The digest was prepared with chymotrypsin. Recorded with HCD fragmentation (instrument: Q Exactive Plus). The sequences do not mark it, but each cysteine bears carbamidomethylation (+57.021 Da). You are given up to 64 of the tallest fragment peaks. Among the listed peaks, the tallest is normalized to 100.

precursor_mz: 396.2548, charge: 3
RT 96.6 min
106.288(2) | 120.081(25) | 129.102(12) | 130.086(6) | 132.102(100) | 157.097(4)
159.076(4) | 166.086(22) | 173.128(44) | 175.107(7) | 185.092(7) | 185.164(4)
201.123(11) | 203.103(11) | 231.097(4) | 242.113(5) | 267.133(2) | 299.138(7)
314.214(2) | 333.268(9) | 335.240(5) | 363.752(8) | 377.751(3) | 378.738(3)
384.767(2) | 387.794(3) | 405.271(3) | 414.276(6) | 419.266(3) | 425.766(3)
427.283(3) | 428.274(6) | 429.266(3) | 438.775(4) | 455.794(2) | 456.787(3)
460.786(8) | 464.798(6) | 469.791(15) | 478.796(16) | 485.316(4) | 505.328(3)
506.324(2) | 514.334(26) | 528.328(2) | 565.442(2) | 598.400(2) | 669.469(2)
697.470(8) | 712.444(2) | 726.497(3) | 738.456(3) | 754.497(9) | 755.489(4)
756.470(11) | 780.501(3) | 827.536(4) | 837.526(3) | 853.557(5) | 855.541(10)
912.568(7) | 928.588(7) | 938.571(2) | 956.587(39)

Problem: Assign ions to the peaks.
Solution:
129.102	int GV-28
132.102	y1
157.097	int GV
159.076	int TG
173.128	a2
175.107	int TT-28
185.092	int TT-18
201.123	b2
203.103	int TT
469.791	b9-18^2
478.796	b9^2
485.316	b4
528.328	b10^2
598.400	b5
697.470	b6
780.501	b7-18
928.588	a9
938.571	b9-18
956.587	b9

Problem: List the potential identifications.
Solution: SIKRLVTTGVL
Estimated probability: 0.85
Other candidates: SIKRLVTGTVL [0.10]
These differ by one swap of neighbours.

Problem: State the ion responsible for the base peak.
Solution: The signal at m/z 132.102 corresponds to y1, namely the last residue (L), charge 1+.

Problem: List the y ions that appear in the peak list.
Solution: y1.